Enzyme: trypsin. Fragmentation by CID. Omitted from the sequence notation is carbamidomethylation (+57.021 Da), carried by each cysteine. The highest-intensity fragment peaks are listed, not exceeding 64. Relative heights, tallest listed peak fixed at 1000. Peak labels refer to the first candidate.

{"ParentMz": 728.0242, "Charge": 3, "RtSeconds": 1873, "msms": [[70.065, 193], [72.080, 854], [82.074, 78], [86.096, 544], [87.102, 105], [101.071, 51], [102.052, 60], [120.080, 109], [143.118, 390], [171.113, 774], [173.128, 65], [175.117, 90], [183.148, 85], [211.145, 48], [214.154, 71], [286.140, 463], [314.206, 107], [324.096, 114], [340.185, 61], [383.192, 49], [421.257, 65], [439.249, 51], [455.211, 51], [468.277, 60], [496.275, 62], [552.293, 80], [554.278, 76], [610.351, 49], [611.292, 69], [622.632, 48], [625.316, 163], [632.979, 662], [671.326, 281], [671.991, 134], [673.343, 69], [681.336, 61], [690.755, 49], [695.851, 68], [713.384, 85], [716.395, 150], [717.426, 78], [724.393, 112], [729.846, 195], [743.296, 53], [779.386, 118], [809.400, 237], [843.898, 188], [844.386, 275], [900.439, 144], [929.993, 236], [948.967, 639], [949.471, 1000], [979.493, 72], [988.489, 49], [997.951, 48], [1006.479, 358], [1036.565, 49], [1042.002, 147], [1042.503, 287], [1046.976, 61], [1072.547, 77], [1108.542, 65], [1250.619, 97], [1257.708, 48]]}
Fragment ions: -
Proposed peptide: not identified
Neutral mass: 2181.051 Da